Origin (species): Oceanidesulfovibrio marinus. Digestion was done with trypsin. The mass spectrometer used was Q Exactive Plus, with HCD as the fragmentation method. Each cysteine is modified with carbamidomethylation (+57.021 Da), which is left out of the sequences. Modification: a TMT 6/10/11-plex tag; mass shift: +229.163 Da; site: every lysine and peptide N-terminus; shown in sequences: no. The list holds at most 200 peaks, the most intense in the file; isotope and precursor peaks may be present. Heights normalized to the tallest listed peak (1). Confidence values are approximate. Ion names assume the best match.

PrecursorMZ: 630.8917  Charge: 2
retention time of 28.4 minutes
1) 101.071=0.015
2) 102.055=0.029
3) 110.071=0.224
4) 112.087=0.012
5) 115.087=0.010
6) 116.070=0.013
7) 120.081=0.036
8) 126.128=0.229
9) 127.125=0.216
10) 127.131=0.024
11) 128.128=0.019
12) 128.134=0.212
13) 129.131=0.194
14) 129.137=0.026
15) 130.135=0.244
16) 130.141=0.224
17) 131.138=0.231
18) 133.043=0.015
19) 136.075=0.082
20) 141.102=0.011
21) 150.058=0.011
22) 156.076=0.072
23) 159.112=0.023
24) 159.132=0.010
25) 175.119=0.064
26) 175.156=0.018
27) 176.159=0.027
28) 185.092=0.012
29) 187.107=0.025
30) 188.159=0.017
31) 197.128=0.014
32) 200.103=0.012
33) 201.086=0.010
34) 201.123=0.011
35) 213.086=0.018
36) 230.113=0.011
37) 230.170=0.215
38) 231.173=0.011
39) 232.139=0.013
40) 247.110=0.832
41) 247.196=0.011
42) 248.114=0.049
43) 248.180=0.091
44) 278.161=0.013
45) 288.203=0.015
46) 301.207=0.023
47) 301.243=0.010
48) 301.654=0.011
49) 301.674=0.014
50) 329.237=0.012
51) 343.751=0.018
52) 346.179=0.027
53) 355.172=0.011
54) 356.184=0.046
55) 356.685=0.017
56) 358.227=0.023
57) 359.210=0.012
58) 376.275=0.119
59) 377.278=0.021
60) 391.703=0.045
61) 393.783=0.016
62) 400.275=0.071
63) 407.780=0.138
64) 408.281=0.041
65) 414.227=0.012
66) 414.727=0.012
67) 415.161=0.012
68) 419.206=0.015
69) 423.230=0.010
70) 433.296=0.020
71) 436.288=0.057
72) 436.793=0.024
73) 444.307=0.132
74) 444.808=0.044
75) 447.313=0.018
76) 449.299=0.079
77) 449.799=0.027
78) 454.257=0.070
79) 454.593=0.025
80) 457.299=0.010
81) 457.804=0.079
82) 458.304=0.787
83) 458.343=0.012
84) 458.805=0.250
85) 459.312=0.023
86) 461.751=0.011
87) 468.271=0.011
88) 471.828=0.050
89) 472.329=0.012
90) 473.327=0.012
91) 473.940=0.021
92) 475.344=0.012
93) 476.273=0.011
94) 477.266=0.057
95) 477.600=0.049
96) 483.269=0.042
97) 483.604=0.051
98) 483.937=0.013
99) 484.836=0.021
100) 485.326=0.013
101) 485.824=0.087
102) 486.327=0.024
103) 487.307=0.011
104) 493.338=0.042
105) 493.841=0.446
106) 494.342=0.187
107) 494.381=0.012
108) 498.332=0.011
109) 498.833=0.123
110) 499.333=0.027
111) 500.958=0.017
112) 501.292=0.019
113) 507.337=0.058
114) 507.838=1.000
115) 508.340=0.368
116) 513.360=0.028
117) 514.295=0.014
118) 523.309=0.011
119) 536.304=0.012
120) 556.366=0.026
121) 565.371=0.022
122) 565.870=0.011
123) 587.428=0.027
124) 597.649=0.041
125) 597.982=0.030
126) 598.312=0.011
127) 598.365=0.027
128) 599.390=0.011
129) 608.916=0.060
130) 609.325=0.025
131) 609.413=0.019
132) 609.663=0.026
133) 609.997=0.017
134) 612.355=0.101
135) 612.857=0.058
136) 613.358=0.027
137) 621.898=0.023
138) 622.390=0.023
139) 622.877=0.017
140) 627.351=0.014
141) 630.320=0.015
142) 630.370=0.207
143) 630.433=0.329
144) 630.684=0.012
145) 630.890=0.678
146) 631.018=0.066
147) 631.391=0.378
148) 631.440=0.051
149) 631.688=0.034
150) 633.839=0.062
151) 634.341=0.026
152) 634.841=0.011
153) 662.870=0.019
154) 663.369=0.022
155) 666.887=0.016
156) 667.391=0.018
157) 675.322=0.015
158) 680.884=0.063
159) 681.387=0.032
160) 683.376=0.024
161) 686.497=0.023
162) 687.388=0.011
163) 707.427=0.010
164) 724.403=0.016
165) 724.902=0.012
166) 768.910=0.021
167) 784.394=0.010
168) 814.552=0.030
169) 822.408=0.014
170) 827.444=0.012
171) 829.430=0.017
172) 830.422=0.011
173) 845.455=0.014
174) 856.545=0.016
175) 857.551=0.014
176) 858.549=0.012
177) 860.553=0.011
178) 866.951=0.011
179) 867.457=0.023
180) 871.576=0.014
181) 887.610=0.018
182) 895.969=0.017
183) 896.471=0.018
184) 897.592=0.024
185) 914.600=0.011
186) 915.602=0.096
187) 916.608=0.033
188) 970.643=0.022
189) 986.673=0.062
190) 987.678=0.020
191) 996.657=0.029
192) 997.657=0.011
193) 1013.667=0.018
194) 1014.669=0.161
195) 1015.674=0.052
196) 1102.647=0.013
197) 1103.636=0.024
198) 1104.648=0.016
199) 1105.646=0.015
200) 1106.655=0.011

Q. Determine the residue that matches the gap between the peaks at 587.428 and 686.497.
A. Here the gap is 99.069, a match for valine (V) with its residue mass of 99.068.

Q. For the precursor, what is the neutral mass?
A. 1259.769 Da, i.e. (m/z − 1.00728) × 2.

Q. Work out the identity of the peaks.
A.
101.07  Imm-Q
126.13  tag reporter
127.13  tag reporter
127.13  tag reporter
128.13  tag reporter
128.13  tag reporter
129.13  tag reporter
129.14  tag reporter
130.14  tag reporter
130.14  tag reporter
131.14  tag reporter
150.06  y1
197.13  int(VP)
201.12  int(TV)
230.11  int(QT)
230.17  cleaved tag
231.17  cleaved tag isotope
247.11  y2
248.11  y2 isotope
346.18  y3
449.30  b4-H2O^2
449.80  b4-H2O^2 isotope
458.30  b4^2
458.81  b4^2 isotope
498.83  b5-H2O^2
499.33  b5-H2O^2 isotope
507.84  b5^2
508.34  b5^2 isotope
556.37  b6^2
587.43  b1
630.89  precursor^2
631.39  precursor^2 isotope
686.50  b2
814.55  b3
887.61  a4
897.59  b4-H2O
915.60  b4
916.61  b4 isotope
986.67  a5
987.68  a5 isotope
996.66  b5-H2O
997.66  b5-H2O isotope
1014.67  b5
1015.67  b5 isotope

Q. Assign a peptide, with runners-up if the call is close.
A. KVQTVPM
Posterior probability: 0.95

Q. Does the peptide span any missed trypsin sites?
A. 1, located after K1.